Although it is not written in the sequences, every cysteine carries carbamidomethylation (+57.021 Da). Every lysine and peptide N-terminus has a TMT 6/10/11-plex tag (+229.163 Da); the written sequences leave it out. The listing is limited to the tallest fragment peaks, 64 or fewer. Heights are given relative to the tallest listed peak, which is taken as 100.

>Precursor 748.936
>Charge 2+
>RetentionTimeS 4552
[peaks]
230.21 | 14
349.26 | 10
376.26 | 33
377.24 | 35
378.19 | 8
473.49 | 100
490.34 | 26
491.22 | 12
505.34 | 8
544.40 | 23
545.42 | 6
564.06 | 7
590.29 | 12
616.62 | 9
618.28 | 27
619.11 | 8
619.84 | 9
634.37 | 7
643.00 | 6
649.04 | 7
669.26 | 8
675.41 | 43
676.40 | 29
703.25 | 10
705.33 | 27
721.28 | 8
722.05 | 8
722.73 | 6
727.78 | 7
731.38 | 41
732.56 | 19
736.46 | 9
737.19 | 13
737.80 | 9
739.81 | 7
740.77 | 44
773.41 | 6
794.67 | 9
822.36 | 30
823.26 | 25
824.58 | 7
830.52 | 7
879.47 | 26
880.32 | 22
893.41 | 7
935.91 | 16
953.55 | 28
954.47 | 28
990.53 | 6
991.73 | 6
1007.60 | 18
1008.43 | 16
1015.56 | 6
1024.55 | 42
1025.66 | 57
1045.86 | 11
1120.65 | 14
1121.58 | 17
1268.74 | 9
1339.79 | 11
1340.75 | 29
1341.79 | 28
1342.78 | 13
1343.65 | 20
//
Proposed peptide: FLQGFMAPK - 99%
Molecular formula: C66[13C]8H115N13[15N]2O15S | Matched intensity: 48% | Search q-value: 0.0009 | Source protein: Tyrosine-protein kinase BAZ1B (Baz1b, Q9Z277) | Residues: 1108-1116 | Precursor neutral mass: 1495.857 Da | Stretches of unproven order: G4-F5
Fragment matches: a1 (349.26), y1 (376.26), b1 (377.24), b1+i (378.19), y2 (473.49), b2 (490.34), y3 (544.40), y3+i (545.42), a3 (590.29), b3 (618.28), b3+i (619.11), y4 (675.41), precursor-H2O^2 (739.81), precursor-NH3^2 (740.77), y5 or b5 (822.36), y6 (879.47), b6 (953.55), y7-NH3 (990.53), y7 (1007.60), b7 (1024.55), y8 (1120.65), b8 (1121.58)

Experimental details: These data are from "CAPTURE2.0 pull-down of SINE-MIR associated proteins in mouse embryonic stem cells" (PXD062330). The sample was sourced from Mus musculus. The sample: strain: embryonic stem cells; material: cells; extract: CAPTURE2.0 biotin pull-down (biotinylated dCas9 with MIR-targeting sgRNAs). Digestion: trypsin. Mass spectrometer Orbitrap Eclipse, fragmentation CID. MS2 resolution: low (0.5 m/z tolerance).